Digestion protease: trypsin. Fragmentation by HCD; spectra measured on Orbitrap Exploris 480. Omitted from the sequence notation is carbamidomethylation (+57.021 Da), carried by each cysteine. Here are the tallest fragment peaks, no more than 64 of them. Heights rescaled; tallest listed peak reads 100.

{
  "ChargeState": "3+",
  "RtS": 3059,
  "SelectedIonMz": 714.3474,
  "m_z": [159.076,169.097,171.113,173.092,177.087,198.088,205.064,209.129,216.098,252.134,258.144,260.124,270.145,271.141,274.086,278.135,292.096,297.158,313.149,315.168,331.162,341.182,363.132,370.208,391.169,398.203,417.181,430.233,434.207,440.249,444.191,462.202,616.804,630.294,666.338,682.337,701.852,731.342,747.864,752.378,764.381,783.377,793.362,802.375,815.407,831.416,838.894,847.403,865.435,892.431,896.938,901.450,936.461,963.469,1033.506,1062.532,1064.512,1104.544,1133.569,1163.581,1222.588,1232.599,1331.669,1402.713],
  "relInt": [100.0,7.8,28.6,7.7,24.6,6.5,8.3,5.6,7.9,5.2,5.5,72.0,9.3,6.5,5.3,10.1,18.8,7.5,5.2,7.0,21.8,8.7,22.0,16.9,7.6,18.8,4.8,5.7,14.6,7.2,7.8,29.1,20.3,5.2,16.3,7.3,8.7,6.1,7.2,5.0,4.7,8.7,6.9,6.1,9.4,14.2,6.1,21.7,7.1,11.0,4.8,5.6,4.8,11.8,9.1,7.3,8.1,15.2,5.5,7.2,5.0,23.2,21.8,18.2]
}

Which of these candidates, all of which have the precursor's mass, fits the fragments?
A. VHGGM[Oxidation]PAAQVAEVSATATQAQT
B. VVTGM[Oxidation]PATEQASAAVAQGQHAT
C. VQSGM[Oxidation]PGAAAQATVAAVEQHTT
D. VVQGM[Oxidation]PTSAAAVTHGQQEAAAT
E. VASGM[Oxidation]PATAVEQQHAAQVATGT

Option E, VASGM[Oxidation]PATAVEQQHAAQVATGT. b and y ions matched to peaks: 0 for A, 0 for B, 1 for C, 0 for D and 14 for E.

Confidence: 99%
Fragment assignments:
- 177.09: y2
- 278.14: y3
- 171.11: b2
- 258.14: b3
- 315.17: b4
- 462.20: b5
- 630.29: b7
- 731.34: b8
- 802.38: b9
- 901.45: b10
- 747.86: b15(2+)
- 783.38: b16(2+)
- 847.40: b17(2+)
- 896.94: b18(2+)
- 159.08: y2-H2O
- 260.12: y3-H2O
- 331.16: y4-H2O
- 430.23: y5-H2O
- 1222.59: y12-H2O
- 831.42: y17-H2O(2+)
- 297.16: b4-H2O
- 398.20: b5-CH4SO
- 444.19: b5-H2O
- 838.89: b17-NH3(2+)
- 434.21: a5
- 169.10: internal PA
- 173.09: internal AT
- 198.09: internal ASG-H2O
- 205.06: internal GM[Oxidation]
- 216.10: internal ASG
- 252.13: internal PAT-H2O
- 270.15: internal PAT
- 271.14: internal AAQ
- 274.09: internal SGM[Oxidation]-H2O
- 292.10: internal SGM[Oxidation]
- 341.18: internal PATA
- 363.13: internal ASGM[Oxidation]
- 370.21: internal AAQV
- 417.18: internal M[Oxidation]PAT
- 440.25: internal PATAV